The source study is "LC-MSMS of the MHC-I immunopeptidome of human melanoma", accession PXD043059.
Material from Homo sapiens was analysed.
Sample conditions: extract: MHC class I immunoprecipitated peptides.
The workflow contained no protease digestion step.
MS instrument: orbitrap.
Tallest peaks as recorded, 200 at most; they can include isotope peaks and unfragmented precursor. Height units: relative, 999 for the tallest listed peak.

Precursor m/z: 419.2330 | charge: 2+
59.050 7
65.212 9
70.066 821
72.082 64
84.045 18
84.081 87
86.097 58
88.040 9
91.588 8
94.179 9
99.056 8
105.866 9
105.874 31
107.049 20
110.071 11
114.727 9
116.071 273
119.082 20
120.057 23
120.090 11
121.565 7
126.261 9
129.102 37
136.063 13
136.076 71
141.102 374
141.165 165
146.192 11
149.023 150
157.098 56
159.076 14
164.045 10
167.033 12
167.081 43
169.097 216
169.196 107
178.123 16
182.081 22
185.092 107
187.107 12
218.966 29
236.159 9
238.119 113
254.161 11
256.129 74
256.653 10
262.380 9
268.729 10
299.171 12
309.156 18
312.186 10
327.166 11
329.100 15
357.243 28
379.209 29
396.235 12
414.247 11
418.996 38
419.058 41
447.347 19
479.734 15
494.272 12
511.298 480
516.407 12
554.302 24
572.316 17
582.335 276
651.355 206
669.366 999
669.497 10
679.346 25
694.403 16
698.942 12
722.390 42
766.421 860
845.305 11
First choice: APSAPRAPA 98%
Calculated monoisotopic mass: 836.4505 Da
Precursor error: +1.2 ppm
Matched intensity: 73%
Backbone bonds with an ion: 6 of 8
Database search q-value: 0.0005
Protein's organism: Homo sapiens
Residues the ladder does not order: R6-A7, P8-A9
Explained peaks: 70.066 -> imm. P, 141.102 -> a2, 157.098 -> internal PS-28, 159.076 -> internal SA, 167.081 -> internal PS-18, 169.097 -> b2, 185.092 -> internal PS, 187.107 -> y2, 238.119 -> b3-18, 254.161 -> internal PR, 256.129 -> b3, 299.171 -> a4, 309.156 -> b4-18, 327.166 -> b4, 396.235 -> y4-18, 414.247 -> y4, 494.272 -> y5-17, 511.298 -> y5, 582.335 -> y6, 651.355 -> b7, 669.366 -> y7, 766.421 -> y8